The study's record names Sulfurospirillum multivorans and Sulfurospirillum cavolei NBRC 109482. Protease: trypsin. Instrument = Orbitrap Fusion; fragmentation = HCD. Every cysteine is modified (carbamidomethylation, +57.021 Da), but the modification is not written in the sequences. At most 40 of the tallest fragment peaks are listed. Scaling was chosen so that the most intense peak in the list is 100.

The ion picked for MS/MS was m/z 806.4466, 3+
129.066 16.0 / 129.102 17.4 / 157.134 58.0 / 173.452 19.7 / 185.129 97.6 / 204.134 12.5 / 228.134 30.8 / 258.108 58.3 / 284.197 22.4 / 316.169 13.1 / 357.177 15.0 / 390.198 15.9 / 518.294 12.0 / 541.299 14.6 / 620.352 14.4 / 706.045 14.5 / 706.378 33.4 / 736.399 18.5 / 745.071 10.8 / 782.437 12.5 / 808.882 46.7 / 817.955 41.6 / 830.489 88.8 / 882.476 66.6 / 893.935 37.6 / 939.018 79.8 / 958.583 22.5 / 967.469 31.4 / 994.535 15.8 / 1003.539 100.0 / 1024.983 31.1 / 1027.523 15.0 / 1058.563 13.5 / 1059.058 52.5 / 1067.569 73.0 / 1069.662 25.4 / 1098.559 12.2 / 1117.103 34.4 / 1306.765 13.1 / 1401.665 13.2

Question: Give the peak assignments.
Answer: y6 620.352, y8 830.489, y9 958.583, y12 1306.765, y14 2+ 782.437, y15 2+ 817.955, y16 2+ 882.476, y17 2+ 939.018, y18 2+ 1003.539, y19 2+ 1067.569, y20 2+ 1117.103, y20 3+ 745.071, b2 185.129, b3 284.197, b5 541.299, y10-NH3 1069.662, y18-H2O 2+ 994.535, y19-H2O 2+ 1058.563, y19-NH3 2+ 1059.058, a2 157.134, int VQ 228.134, int VQE 357.177

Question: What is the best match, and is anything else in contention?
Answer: ALVQEIEAQEGYKKPIGFGIAR (firm, 99%)
Further peaks fit a co-eluting peptide: AGELDFGISQSDTAYQAFKGEGK/3 at m/z 807.05, with b2 129.066, y2 204.134, b3 258.108, y4 390.198, y5 518.294, y7 736.399, y9 1027.523, y10 1098.559, y13 1401.665